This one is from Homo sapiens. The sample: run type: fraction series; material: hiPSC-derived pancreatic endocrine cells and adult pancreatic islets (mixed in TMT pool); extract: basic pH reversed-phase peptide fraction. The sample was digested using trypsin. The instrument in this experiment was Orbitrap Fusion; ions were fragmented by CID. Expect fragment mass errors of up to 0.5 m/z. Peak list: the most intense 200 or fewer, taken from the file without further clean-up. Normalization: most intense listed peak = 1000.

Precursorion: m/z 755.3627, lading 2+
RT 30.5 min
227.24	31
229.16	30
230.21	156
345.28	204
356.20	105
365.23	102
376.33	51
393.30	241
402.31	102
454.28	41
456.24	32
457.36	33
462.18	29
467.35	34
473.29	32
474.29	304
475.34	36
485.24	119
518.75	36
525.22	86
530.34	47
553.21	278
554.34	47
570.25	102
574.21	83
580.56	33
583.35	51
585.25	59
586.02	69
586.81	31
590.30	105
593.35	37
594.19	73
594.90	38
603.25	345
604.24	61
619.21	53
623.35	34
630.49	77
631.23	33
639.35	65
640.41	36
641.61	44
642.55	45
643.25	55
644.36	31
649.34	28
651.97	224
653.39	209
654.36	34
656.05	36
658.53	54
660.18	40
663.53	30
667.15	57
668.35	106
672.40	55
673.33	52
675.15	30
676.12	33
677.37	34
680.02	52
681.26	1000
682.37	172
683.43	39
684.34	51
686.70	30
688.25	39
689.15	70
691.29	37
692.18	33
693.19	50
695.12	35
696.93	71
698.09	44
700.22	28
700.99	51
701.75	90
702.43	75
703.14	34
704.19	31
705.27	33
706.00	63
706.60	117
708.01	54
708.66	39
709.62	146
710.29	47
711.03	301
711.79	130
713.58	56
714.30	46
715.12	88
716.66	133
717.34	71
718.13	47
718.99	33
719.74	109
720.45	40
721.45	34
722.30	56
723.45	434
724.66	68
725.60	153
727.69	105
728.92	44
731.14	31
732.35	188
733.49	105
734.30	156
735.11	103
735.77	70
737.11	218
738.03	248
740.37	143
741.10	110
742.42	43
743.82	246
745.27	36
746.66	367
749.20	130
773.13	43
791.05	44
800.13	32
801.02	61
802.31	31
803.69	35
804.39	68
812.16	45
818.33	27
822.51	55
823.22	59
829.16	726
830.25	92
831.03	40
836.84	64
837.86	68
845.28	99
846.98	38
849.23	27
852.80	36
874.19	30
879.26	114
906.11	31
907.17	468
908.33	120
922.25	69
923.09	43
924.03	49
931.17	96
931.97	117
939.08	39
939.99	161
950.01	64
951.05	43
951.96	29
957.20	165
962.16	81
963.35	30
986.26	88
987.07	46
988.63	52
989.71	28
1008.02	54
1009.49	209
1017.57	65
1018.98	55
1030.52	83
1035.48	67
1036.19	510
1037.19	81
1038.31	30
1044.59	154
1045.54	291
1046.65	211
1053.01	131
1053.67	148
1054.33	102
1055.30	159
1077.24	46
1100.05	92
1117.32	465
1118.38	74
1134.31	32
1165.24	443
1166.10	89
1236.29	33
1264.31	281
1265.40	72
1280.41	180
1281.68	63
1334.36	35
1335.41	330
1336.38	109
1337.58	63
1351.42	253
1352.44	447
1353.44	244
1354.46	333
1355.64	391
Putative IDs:
1. (tmt)-YC(cam)QPEEEVAR [very high, 99%]
PTMs: a TMT 6/10/11-plex tag on the N-terminus and carbamidomethylation on C2 | Mass error: -1.6 ppm | Matched intensity: 36% | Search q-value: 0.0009 | From protein: DnaJ homolog subfamily C member 14 (DNAJC14, Q6Y2X3) | Residues: 421-430 | Precursor neutral mass: 1508.711 Da
Assignments: 345.28 -> y3, 365.23 -> a1, 393.30 -> b1, 474.29 -> y4, 475.34 -> y4 isotope, 525.22 -> a2, 553.21 -> b2, 554.34 -> b2 isotope, 603.25 -> y5, 604.24 -> y5 isotope, 681.26 -> b3, 682.37 -> b3 isotope, 715.12 -> y6-NH3, 732.35 -> y6, 733.49 -> y6 isotope, 746.66 -> p-H2O^2+, 829.16 -> y7, 830.25 -> y7 isotope, 907.17 -> b5, 908.33 -> b5 isotope, 957.20 -> y8, 1036.19 -> b6, 1037.19 -> b6 isotope, 1117.32 -> y9, 1118.38 -> y9 isotope, 1165.24 -> b7, 1166.10 -> b7 isotope, 1264.31 -> b8, 1265.40 -> b8 isotope, 1335.41 -> b9, 1336.38 -> b9 isotope